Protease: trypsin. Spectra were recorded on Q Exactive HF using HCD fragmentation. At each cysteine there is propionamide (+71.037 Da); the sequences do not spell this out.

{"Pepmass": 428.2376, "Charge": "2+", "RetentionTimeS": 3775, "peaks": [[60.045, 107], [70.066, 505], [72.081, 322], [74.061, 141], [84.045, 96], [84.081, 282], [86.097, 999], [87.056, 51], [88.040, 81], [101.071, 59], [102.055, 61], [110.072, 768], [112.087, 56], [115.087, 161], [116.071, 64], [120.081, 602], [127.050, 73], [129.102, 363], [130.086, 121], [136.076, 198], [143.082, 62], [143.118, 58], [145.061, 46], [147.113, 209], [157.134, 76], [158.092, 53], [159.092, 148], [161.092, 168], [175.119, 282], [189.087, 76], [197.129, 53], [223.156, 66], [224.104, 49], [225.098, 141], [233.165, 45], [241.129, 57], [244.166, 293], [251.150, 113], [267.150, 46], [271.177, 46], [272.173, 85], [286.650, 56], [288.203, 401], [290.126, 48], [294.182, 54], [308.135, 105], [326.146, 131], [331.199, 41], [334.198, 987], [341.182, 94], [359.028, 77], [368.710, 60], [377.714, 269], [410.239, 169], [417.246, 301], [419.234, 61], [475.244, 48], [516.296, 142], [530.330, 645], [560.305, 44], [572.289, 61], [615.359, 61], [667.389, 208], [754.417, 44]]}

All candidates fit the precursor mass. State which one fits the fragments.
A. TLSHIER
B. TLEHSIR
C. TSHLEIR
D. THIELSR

Candidate C. b and y ions that find a matching peak: 5 for A, 5 for B, 11 for C and 4 for D.

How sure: 99%
Peak annotations: 60.05: Imm-S, 74.06: a1+, 84.05: Imm-E-H2O, 86.10: Imm-L/I, 102.06: Imm-E, 110.07: Imm-H, 112.09: Imm-R-NH3, 158.09: y1-NH3+, 161.09: a2+, 175.12: y1+, 189.09: b2+, 223.16: HL-CO internal, 225.10: SH internal, 251.15: HL internal, 271.18: y2-NH3+, 288.20: y2+, 308.14: b3-H2O+, 326.15: b3+, 334.20: y5++, 341.18: b6++, 368.71: y6-H2O++, 377.71: y6++, 417.25: y3+, 419.23: parent-H2O++, 530.33: y4+, 667.39: y5+, 754.42: y6+